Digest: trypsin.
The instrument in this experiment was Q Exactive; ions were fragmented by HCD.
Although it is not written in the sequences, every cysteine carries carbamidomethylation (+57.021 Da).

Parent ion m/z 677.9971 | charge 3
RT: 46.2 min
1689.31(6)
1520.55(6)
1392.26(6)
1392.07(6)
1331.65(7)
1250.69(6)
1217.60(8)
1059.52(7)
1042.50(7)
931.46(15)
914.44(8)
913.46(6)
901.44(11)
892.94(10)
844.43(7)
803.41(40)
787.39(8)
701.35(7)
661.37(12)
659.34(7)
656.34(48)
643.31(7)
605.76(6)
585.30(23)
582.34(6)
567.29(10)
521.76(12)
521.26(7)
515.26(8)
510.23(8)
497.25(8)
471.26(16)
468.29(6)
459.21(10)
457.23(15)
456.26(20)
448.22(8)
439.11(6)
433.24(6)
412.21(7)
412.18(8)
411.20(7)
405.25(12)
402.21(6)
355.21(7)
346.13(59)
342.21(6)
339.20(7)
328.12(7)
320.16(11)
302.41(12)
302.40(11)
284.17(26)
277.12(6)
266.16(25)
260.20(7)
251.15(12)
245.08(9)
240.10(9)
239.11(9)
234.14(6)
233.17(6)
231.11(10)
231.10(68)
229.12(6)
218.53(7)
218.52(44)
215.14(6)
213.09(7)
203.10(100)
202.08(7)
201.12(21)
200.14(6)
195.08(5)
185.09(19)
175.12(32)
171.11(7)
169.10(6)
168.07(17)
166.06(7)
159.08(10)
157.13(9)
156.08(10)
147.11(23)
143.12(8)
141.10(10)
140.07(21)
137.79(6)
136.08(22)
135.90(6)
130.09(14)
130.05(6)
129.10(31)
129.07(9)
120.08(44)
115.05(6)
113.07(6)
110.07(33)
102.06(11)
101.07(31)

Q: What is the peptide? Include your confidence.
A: TEDLK(gg)NSAQQFAETAHK
Confidence: secure, 99%

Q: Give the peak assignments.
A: 101.07 [imm(Q)], 102.06 [imm(E)], 110.07 [imm(H)], 120.08 [imm(F)], 129.10 [y1-H2O], 130.09 [y1-NH3], 147.11 [y1], 159.08 [internal-SA], 201.12 [internal-DL-CO], 202.08 [internal-NS], 203.10 [a2], 213.09 [b2-H2O], 229.12 [internal-DL], 231.10 [b2], 245.08 [internal-ED], 266.16 [y2-H2O], 284.17 [y2], 320.16 [y6-NH3++], 328.12 [b3-H2O], 346.13 [b3], 355.21 [y3], 402.21 [y7++], 456.26 [y4], 457.23 [y8-H2O++], 459.21 [b4], 471.26 [internal-DLK(gg)], 515.26 [internal-K(gg)NSA], 521.26 [y9-H2O++], 521.76 [y9-NH3++], 567.29 [y5-H2O], 585.30 [y5], 656.34 [y6], 701.35 [b5], 787.39 [y13++], 803.41 [y7], 892.94 [y15-NH3++], 901.44 [y15++], 913.46 [y8-H2O], 914.44 [y8-NH3], 931.46 [y8], 1042.50 [y9-NH3], 1059.52 [y9], 1217.60 [y11], 1331.65 [y12]

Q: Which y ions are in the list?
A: y1, y2, y3, y4, y5, y6, y7, y8, y9, y11, y12, y13 and y15.

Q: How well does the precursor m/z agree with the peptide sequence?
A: Calculated m/z 677.9959 implies an error of +1.8 ppm.

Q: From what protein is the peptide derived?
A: Syntaxin-binding protein 6 (STXBP6, Q8NFX7), residues 187 to 203.